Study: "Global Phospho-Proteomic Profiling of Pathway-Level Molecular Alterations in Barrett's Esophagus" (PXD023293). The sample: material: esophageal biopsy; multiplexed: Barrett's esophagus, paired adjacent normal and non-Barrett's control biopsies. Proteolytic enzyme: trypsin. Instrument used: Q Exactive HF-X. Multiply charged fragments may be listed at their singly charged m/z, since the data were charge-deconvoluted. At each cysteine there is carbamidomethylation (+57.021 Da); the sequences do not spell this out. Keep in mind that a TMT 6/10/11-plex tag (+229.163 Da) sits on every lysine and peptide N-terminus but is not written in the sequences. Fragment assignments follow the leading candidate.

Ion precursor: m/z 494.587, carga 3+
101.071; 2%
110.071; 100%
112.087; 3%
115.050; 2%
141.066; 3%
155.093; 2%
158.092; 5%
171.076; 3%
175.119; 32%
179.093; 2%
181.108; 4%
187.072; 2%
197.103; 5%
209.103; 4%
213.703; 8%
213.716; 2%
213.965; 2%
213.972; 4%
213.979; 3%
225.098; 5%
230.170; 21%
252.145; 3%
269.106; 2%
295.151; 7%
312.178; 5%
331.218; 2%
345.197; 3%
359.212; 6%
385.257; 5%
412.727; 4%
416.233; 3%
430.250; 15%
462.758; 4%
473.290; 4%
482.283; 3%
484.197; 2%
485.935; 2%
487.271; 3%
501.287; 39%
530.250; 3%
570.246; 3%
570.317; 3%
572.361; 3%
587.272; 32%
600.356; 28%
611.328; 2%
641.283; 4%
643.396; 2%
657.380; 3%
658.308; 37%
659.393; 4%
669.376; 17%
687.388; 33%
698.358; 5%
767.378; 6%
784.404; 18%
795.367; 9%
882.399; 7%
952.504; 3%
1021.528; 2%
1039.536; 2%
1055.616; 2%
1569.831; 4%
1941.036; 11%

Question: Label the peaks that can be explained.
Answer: 175.119 (y1), 312.178 (y2), 530.250 (y4), 587.272 (y5), 658.308 (y6), 795.367 (y7), 882.399 (y8), 359.212 (b1), 430.250 (b2), 501.287 (b3), 600.356 (b4), 687.388 (b5), 412.727 (b6^2), 952.504 (b8), 1039.536 (b9), 158.092 (y1-17), 295.151 (y2-17), 570.246 (y5-17), 641.283 (y6-17), 669.376 (b5-18), 1021.528 (b9-18), 331.218 (a1), 473.290 (a3), 572.361 (a4), 659.393 (a5), 181.108 (internal-HA-28), 197.103 (internal-SH-28), 209.103 (internal-HA), 225.098 (internal-SH), 269.106 (internal-MH), 110.071 (imm H), 112.087 (imm R-17), 230.170 (intact tag)

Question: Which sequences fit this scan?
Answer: EAAVSHAGSMHR (near certain, 99%)

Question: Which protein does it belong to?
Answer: Nck-associated protein 1 (NCKAP1, Q9Y2A7), residues 329 to 340.